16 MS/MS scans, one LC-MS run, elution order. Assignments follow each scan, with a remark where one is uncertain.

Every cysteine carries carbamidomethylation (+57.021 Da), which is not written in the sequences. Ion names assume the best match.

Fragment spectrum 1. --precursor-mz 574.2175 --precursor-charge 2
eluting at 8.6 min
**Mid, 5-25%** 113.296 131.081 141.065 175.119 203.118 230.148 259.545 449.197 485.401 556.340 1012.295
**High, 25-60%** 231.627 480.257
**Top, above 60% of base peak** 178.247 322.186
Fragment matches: -
Ranked matches: no peptide assigned

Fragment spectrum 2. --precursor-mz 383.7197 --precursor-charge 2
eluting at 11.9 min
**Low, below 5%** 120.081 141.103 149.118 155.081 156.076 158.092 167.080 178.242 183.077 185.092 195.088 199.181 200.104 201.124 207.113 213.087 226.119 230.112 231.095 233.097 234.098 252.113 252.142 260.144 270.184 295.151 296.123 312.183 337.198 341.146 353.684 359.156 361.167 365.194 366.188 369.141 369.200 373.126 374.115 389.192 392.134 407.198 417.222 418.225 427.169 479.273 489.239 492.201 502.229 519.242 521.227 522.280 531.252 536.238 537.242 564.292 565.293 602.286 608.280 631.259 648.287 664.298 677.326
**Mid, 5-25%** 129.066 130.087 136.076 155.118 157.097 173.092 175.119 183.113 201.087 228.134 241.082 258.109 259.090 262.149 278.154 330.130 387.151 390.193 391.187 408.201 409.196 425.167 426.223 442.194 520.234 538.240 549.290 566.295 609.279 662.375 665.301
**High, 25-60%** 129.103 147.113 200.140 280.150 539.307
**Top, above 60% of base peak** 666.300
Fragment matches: 175.119 -> y1 +R; 312.183 -> y2 +H; 369.200 -> y3 +G; 426.223 -> y4 +G; 539.307 -> y5 +L; 228.134 -> b2 +NI; 158.092 -> y1-NH3; 295.151 -> y2-NH3; 409.196 -> y4-NH3; 522.280 -> y5-NH3; 200.140 -> a2; 365.194 -> internal LGGH
Ranked matches: {"NILGGHR": "leaning"}

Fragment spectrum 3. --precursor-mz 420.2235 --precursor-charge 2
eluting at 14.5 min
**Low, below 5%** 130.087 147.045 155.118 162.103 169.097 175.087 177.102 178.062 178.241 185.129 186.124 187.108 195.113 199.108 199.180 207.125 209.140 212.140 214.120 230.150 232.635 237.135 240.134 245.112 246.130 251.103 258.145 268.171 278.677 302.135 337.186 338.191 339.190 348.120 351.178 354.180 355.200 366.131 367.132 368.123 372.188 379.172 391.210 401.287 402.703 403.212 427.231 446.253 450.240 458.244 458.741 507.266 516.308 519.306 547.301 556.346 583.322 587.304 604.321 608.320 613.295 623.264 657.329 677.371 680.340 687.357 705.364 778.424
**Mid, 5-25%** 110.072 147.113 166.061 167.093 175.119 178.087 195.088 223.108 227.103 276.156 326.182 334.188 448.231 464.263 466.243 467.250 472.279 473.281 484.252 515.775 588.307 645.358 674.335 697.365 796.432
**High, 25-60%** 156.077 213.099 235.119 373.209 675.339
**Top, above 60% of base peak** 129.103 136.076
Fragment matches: -
Ranked matches: none found
Some peaks fit a peptide that may have been co-isolated: YSDVPEK (2+, m/z 419.20): 147.113 -> y1; 251.103 -> b2; 276.156 -> y2; 366.131 -> b3; 373.209 -> y3; 472.279 -> y4; 587.304 -> y5; 674.335 -> y6

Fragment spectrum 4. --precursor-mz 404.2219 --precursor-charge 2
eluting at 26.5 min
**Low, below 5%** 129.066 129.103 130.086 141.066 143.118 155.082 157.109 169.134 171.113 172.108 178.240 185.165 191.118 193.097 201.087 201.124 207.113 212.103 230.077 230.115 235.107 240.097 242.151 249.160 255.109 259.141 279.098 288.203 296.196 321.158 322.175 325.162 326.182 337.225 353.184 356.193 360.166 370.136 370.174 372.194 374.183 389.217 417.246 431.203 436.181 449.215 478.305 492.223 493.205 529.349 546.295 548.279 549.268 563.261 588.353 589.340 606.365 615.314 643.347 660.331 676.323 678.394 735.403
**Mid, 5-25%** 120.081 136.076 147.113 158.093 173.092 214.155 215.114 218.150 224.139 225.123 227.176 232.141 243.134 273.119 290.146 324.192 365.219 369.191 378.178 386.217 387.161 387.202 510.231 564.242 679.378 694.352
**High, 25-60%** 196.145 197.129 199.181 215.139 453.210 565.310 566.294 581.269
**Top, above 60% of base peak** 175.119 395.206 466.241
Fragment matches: 175.119 -> y1 +R; 232.141 -> y2 +G; 395.206 -> y3 +Y; 466.241 -> y4 +A; 565.310 -> y5 +V; 678.394 -> y6 +L; 243.134 -> b2 +EL; 157.109 -> y1-H2O; 158.093 -> y1-NH3; 215.114 -> y2-NH3; 378.178 -> y3-NH3; 449.215 -> y4-NH3; 548.279 -> y5-NH3; 225.123 -> b2-H2O; 324.192 -> b3-H2O; 615.314 -> b6-H2O; 215.139 -> a2; 143.118 -> internal VA-CO; 171.113 -> internal VA; 207.113 -> internal AY-CO; 235.107 -> internal AY; 136.076 -> imm Y
Ranked matches: {"ELVAYGR": "fairly confident"}
Residues whose order the peaks leave open: none

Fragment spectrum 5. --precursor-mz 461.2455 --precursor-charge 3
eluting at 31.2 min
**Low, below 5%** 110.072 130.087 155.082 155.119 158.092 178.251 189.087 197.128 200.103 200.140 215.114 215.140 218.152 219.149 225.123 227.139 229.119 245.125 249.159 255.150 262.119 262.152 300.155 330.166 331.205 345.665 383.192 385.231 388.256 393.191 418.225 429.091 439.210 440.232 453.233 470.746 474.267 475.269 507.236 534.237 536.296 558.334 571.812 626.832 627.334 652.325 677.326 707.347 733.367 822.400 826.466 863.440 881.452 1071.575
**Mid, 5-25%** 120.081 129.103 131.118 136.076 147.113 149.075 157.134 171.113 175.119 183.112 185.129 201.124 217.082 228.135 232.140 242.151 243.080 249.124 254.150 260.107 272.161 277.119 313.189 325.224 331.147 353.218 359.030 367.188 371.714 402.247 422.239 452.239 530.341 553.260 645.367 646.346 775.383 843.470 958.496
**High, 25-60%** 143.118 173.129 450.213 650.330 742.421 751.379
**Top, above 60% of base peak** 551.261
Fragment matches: -
Ranked matches: no reliable match
Some peaks fit a peptide that may have been co-isolated: GLTVTGMSR (2+, m/z 461.25): 171.113 -> b2; 175.119 -> y1; 262.152 -> y2; 272.161 -> b3; 393.191 -> y3; 450.213 -> y4; 551.261 -> y5; 650.330 -> y6; 751.379 -> y7

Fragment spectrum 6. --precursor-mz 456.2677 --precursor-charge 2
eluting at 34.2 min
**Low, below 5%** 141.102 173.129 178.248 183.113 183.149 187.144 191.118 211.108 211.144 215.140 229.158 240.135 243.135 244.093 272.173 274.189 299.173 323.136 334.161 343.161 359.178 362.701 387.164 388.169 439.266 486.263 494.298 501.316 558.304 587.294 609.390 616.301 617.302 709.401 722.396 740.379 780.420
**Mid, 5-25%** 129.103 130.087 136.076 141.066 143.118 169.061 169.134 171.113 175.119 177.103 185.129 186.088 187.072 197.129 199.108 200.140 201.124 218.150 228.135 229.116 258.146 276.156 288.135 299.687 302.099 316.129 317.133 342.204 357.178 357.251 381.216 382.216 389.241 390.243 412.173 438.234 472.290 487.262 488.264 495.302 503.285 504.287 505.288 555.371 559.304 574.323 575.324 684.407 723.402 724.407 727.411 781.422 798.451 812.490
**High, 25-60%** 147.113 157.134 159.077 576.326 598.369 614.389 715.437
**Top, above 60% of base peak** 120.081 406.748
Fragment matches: 175.119 -> y1 +R; 274.189 -> y2 +V; 501.316 -> y4 +NL; 598.369 -> y5 +P; 299.687 -> y5++; 727.411 -> y6 +E; 185.129 -> b2 +AL; 709.401 -> y6-H2O; 157.134 -> a2
Ranked matches: {"ALEPNLVR": "leaning"}

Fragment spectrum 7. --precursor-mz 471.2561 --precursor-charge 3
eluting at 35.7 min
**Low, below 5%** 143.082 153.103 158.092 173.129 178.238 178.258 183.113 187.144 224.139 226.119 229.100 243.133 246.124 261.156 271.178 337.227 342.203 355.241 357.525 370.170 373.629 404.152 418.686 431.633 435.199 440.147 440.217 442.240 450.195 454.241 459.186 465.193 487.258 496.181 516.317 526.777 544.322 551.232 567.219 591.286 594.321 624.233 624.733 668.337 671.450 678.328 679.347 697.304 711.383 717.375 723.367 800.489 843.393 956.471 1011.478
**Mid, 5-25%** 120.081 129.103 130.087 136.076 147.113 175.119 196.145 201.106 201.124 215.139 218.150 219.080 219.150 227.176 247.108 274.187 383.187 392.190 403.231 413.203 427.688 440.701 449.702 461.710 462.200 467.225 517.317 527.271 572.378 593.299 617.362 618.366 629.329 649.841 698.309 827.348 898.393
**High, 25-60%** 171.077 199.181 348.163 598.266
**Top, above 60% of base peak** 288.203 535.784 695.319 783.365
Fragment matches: 175.119 -> y1 +R; 288.203 -> y2 +L; 403.231 -> y3 +D; 629.329 -> y5 +PE; 487.258 -> y8++ +STR; 535.784 -> y9++ +P; 357.525 -> y9+++; 593.299 -> y10++ +D; 649.841 -> y11++ +I; 227.176 -> b2 +LI; 342.203 -> b3 +D; 158.092 -> y1-NH3; 271.178 -> y2-NH3; 526.777 -> y9-H2O++; 527.271 -> y9-NH3++; 199.181 -> a2; 413.203 -> internal IDPS; 442.240 -> internal PSTR; 668.337 -> internal PSTRPE
Ranked matches: {"LIDPSTRPEDLR": "confident"}
Residues whose order the peaks leave open: S5-R7, P8-E9

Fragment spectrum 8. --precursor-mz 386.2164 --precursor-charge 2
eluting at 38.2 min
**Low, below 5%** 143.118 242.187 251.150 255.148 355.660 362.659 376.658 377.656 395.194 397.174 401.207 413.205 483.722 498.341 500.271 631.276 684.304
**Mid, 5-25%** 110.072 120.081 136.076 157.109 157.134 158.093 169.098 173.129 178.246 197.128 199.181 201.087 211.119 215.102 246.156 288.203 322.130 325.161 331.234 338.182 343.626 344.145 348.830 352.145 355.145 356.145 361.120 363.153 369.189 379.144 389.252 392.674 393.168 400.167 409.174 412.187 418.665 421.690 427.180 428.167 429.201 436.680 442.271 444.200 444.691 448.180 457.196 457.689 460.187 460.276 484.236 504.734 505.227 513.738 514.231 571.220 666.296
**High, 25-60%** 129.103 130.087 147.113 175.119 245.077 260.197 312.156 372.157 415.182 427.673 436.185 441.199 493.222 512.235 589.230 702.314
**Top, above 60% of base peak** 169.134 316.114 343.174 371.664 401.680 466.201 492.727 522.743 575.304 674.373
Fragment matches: -
Ranked matches: not identified

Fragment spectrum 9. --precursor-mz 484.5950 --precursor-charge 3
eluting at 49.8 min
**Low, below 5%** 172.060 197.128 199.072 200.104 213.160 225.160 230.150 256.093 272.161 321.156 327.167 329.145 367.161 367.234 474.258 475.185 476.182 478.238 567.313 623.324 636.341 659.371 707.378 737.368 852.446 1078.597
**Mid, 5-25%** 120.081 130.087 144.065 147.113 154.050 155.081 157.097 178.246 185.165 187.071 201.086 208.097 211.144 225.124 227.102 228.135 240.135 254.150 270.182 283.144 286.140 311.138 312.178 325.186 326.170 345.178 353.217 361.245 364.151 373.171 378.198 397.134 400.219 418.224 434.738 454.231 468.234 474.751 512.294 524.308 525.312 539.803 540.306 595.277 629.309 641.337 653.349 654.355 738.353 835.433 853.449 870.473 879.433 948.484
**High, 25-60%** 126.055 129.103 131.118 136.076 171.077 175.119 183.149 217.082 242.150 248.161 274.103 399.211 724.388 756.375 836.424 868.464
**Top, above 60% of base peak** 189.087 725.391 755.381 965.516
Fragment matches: -
Ranked matches: unknown
Some peaks fit a peptide that may have been co-isolated: SEGVIPLNELSHR (3+, m/z 484.26): 175.119 -> y1; 217.082 -> b2; 274.103 -> b3; 312.178 -> y2; 373.171 -> b4; 399.211 -> y3; 512.294 -> y4; 641.337 -> y5; 755.381 -> y6; 868.464 -> y7; 965.516 -> y8; 1078.597 -> y9

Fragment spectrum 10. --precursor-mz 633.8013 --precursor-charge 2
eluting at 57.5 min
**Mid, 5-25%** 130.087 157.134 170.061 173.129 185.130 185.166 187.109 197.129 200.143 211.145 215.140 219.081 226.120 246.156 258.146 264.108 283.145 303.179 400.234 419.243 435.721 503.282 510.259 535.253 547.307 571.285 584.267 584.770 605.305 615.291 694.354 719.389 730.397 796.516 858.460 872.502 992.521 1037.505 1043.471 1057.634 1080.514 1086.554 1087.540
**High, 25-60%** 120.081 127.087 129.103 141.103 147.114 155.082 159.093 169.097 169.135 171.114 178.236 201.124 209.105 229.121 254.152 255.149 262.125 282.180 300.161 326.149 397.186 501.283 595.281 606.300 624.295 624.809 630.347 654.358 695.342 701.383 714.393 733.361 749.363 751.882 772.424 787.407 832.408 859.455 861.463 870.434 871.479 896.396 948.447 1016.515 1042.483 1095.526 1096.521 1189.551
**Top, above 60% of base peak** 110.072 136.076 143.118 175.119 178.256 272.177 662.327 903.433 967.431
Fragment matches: -
Ranked matches: no peptide assigned

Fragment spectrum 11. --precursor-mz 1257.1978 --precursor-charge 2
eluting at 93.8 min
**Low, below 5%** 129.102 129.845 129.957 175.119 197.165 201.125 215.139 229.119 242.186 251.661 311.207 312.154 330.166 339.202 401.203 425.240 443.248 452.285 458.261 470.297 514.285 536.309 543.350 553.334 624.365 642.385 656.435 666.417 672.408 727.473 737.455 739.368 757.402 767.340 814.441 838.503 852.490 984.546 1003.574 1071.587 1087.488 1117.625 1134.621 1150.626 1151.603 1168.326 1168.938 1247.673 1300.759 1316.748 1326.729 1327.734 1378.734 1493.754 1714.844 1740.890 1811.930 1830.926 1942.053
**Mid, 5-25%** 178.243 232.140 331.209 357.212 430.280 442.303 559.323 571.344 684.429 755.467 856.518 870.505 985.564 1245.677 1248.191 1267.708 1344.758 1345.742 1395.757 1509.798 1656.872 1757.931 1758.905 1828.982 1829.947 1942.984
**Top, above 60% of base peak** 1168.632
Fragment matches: -
Ranked matches: no peptide assigned

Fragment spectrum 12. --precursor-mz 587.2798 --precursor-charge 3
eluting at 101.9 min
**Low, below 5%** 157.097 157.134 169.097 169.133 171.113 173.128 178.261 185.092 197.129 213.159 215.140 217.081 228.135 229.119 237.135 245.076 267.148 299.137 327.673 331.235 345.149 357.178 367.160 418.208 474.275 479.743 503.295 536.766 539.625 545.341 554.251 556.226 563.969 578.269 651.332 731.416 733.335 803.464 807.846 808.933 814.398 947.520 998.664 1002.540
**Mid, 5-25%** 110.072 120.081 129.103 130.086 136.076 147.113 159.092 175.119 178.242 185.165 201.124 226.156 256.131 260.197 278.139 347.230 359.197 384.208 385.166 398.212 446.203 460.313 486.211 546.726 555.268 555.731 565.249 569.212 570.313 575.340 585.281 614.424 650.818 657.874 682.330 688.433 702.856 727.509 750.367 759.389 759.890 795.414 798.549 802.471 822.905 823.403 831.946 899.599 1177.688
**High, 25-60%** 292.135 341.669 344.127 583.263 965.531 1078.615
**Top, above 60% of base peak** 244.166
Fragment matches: -
Ranked matches: no reliable match

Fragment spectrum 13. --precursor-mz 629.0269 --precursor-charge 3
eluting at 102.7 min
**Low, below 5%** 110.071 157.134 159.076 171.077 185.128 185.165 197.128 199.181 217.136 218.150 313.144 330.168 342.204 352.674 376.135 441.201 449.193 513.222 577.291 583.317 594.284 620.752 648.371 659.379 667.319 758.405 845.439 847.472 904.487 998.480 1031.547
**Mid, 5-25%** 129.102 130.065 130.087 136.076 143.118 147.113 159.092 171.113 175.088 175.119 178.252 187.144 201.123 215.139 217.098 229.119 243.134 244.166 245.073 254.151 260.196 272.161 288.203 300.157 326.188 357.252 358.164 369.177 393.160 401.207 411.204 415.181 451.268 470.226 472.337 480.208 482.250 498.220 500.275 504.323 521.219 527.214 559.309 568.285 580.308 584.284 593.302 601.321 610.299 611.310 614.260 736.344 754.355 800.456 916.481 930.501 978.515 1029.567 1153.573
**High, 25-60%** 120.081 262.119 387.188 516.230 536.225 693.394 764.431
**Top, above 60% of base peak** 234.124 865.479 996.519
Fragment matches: -
Ranked matches: no confident match

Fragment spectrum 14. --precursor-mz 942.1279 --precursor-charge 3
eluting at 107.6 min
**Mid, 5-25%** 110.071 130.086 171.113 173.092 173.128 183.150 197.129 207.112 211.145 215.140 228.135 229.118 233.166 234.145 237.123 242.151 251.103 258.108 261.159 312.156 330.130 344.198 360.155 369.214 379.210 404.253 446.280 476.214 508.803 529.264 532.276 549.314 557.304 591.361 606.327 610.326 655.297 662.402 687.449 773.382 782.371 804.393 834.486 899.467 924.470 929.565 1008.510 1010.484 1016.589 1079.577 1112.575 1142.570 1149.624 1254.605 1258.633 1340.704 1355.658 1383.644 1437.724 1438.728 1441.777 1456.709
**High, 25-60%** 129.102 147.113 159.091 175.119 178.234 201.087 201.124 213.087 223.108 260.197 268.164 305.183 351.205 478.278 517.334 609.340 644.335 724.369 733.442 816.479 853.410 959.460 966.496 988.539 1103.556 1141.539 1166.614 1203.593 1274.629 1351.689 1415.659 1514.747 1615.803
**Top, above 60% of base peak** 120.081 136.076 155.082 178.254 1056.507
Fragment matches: 147.113 -> y1 +K; 610.326 -> y5; 782.371 -> y7 +GD; 1010.484 -> y9 +VE; 1254.605 -> y11 +LM; 1383.644 -> y12 +E; 201.124 -> b2 +IS; 129.102 -> y1-H2O; 130.086 -> y1-NH3; 1008.510 -> b9-H2O; 173.128 -> a2; 120.081 -> imm F; 136.076 -> imm Y
Ranked matches: {"ISFSYTDVLTNTVELMVEGDYGDKK": "fairly confident"}
Residues whose order the peaks leave open: I1-S2, F3-V13, L15-M16, V17-E18, G19-D20, Y21-K24

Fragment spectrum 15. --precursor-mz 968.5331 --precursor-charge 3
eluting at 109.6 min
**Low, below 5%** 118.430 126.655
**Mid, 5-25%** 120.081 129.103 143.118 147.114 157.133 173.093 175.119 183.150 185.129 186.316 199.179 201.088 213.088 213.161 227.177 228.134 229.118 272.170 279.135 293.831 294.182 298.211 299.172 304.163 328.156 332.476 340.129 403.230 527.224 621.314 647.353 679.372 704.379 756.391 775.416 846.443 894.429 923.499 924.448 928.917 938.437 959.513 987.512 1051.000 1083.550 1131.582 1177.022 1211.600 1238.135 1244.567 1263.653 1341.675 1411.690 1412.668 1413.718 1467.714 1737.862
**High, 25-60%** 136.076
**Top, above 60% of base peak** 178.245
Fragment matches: -
Ranked matches: unknown

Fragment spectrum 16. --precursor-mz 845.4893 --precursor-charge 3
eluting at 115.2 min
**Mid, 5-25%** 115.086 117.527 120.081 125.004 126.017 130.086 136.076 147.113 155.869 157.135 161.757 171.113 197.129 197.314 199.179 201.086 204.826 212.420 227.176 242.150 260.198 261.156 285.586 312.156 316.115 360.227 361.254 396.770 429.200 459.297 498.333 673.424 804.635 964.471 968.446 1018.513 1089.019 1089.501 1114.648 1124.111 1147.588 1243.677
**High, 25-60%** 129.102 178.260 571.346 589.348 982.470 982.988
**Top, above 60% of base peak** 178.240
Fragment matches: -
Ranked matches: none found

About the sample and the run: The sample comes from Moorella thermoacetica ATCC 39073. Recorded for this sample: strain: ATCC 39073. Peptides were generated by digestion with trypsin. Instrument: Orbitrap Fusion Lumos (fragmentation by HCD).